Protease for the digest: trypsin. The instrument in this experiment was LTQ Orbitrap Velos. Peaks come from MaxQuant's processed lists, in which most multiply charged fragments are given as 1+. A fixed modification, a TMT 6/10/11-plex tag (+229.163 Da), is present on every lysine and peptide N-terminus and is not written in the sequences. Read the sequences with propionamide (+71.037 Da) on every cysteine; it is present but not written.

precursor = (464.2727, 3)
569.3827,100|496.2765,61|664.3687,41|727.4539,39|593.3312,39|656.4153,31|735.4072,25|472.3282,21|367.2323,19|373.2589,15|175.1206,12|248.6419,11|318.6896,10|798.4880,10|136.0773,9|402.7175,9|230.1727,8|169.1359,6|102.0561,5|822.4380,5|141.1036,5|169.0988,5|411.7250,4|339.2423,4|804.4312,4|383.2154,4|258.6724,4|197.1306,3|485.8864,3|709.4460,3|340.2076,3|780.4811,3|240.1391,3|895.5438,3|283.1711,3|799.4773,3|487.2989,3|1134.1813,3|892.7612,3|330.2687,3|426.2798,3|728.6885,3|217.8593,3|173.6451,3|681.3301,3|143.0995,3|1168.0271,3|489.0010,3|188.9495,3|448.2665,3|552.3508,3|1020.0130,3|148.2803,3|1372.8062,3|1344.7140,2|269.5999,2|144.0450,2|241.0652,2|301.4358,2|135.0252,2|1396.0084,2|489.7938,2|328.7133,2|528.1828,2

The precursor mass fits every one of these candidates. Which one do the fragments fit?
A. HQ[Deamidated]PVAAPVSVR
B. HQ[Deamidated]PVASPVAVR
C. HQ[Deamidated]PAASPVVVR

Choice C, HQ[Deamidated]PAASPVVVR.

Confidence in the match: 99%
Explained peaks:
ion	m/z
int(PA-CO)	141.1036
int(PA)	169.0988
int(PV-CO)	169.1359
y1	175.1206
int(PV)	197.1306
whole tag	230.1727
b2++	248.6419
y6++	328.7133
b1	367.2323
y3	373.2589
b6-H2O++	402.7175
b6++	411.7250
y4	472.3282
b2	496.2765
y5-NH3	552.3508
y5	569.3827
b3	593.3312
y6	656.4153
b4	664.3687
y7-H2O	709.4460
y7	727.4539
b5	735.4072
y8-H2O	780.4811
y8	798.4880
b6-H2O	804.4312
b6	822.4380
y9	895.5438